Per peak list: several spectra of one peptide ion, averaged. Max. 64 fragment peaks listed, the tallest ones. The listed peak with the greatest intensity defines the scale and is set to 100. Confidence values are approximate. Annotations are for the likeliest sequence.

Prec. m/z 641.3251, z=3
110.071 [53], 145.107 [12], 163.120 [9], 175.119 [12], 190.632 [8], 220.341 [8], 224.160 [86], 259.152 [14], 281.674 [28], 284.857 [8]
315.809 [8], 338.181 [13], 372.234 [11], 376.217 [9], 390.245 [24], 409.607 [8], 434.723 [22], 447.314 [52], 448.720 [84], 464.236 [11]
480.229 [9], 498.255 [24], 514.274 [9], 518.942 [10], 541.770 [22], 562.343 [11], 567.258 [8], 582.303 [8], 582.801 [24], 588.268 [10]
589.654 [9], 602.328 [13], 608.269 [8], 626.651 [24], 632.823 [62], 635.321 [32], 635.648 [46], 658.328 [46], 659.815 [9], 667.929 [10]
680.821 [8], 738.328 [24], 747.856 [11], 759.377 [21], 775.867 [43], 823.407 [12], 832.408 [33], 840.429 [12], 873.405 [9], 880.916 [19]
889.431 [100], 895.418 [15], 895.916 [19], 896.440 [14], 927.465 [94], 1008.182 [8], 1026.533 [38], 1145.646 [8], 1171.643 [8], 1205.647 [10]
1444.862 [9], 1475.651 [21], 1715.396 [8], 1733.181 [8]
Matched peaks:
y1 +R 175.119
y2 +K[iTRAQ4plex] 447.314
y2(2+) 224.160
y3 +D 562.343
y3(2+) 281.674
y5 +YD 840.429
y6 +S 927.465
y6(2+) 464.236
y7 +V 1026.533
y8(2+) +H 582.303
y9(2+) +T 632.823
y12(2+) +GND 775.867
y13(2+) +I 832.408
b1 +[iTRAQ4plex]-N 259.152
b2 +I 372.234
b5 +GND 658.328
b6 +T 759.377
b7 +H 896.440
b7(2+) 448.720
b8(2+) +V 498.255
b9(2+) +S 541.770
b11(2+) +YD 680.821
b12 +D 1475.651
b12(2+) 738.328
y5-17 823.407
p-18(3+) 635.321
p-17(3+) 635.648
internal THV 338.181
imm(H) 110.071
intact tag 145.107
Likeliest peptide: [iTRAQ4plex]-NIGNDTHVSYDDK[iTRAQ4plex]R, 99%
Modifications: an iTRAQ 4-plex tag on the N-terminus and an iTRAQ 4-plex tag on K13 | Monoisotopic mass: 1920.9533 Da | Matched intensity: 66% | Cleavages seen: 10 of 13

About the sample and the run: Origin (species): Plasmodium falciparum. Fragmentation by HCD.